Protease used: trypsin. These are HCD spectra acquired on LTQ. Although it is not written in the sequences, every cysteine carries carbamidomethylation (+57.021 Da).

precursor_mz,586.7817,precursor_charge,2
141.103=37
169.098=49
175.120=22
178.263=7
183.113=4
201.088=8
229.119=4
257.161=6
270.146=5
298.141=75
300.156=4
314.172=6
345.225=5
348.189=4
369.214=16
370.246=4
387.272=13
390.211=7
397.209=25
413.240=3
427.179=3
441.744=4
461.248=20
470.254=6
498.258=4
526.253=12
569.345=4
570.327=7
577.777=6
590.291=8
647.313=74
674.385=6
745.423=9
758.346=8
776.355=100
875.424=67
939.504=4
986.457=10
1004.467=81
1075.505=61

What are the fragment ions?
175.12,y1 +R
390.21,y3 +TN
461.25,y4 +A
590.29,y5 +E
647.31,y6 +G
776.36,y7 +E
875.42,y8 +V
1004.47,y9 +E
1075.51,y10 +A
169.10,b2 +PA
298.14,b3 +E
397.21,b4 +V
526.25,b5 +E
758.35,y7-H2O
986.46,y9-H2O
141.10,a2
270.15,a3
369.21,a4
498.26,a5
577.78,precursor-H2O++
201.09,internal-AE
229.12,internal-EV
300.16,internal-AEV

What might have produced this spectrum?
PAEVEGEATNR
Probability: 0.99
Runners-up: nothing close

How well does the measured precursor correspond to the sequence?
The m/z should be 586.7807 in theory, so the error is +1.6 ppm.

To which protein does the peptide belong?
D-hydantoinase/dihydropyrimidinase (dht, Q2K530), residues 210 to 220.